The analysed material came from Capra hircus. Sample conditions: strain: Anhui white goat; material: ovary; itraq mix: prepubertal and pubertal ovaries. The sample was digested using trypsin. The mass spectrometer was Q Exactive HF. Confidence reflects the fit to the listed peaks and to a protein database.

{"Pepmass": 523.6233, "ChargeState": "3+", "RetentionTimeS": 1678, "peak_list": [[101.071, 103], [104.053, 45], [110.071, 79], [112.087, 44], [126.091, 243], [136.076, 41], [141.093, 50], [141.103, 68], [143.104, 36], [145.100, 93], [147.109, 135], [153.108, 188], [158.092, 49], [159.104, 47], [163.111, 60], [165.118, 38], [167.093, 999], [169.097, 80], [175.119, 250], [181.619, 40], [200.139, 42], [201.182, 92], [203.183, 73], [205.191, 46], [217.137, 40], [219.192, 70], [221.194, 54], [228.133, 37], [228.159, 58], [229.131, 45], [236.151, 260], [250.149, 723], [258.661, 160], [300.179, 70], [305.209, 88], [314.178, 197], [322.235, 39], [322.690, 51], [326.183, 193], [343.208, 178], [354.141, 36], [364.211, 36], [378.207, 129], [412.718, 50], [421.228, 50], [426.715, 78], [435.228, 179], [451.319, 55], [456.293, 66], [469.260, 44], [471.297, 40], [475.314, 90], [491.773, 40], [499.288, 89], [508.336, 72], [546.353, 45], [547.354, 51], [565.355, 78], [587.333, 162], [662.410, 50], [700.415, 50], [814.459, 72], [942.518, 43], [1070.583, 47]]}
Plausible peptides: {"[+304.2054]-H[+57.0215]QQNIMIPAR": 0.90}
Formula: C60[13C]7H113N22[15N]O18S
Calculated mass: 1567.8560 Da
Precursor mass error: -5.0 ppm
Explained intensity: 46%
Bond coverage: 8 of 9
From protein: Complement C3 (C3, A0A452DX18)
Protein positions: 883-892
Neutral mass: 1567.848 Da
Residues whose order the peaks leave open: P8-A9
Labelled peaks: 101.071 [immonium Q] | 104.053 [immonium M] | 110.071 [immonium H] | 112.087 [immonium R-NH3] | 141.103 [int. PA-CO] | 158.092 [y1-NH3] | 169.097 [int. PA] | 175.119 [y1] | 200.139 [int. NI-CO] | 228.133 [int. NI] | 229.131 [y2-NH3] | 250.149 [b1^2+] | 314.178 [b2^2+] | 326.183 [y3-NH3] | 343.208 [y3] | 378.207 [b3^2+] | 426.715 [b4-NH3^2+] | 435.228 [b4^2+] | 456.293 [y4] | 471.297 [a1] | 491.773 [b5^2+] | 499.288 [b1] | 587.333 [y5] | 700.415 [y6] | 814.459 [y7] | 942.518 [y8] | 1070.583 [y9]